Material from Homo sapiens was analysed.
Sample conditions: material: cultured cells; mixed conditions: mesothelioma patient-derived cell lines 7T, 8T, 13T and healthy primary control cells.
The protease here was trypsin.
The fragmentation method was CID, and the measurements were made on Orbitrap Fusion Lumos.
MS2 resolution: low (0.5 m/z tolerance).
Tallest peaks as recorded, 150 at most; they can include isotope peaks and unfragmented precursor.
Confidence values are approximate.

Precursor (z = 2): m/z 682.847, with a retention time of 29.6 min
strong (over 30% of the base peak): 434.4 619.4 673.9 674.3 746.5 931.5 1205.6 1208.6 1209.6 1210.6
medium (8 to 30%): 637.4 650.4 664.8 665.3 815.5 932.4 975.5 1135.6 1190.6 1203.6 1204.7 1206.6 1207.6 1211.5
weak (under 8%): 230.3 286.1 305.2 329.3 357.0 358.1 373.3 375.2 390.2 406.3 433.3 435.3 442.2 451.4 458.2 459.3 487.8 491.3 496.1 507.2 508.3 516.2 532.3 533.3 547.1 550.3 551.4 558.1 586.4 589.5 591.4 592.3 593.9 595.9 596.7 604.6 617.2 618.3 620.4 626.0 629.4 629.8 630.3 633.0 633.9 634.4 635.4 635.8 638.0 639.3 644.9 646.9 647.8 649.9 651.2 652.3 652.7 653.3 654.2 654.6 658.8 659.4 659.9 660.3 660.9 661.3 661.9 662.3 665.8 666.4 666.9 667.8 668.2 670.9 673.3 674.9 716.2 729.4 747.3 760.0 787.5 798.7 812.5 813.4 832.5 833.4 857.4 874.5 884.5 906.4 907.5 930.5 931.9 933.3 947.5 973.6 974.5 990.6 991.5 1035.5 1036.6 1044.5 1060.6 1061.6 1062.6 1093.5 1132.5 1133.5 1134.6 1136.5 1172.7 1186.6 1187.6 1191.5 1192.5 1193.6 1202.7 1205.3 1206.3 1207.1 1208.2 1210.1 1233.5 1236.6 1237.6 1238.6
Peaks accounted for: 390.2 is y3 | 550.3 is y4 | 746.5 is y6 | 874.5 is y7 | 931.5 is y8 | 434.4 is b1 | 491.3 is b2 | 619.4 is b3 | 815.5 is b5 | 975.5 is b6 | 1062.6 is b7 | 1190.6 is b8 | 533.3 is y4-NH3 | 729.4 is y6-NH3 | 406.3 is a1 | 591.4 is a3 | 674.3 is p-H2O++ | 435.3 is b1 isotope | 551.4 is y4 isotope | 620.4 is b3 isotope | 747.3 is y6 isotope | 1191.5 is b8 isotope
ID: (+304.21)-EGQPVC(+57.02)SQR (secure, 99%)
Modified residues: a TMTpro tag on the N-terminus and carbamidomethylation on C6
Elemental formula: C49[13C]7H94N16[15N]2O19S
Explained intensity: 28%
Source protein: Integrin beta-3 (ITGB3, P05106)
Position in protein: 516-524
Precursor neutral mass: 1363.679 Da
Order not fixed by the main ion series: P4-V5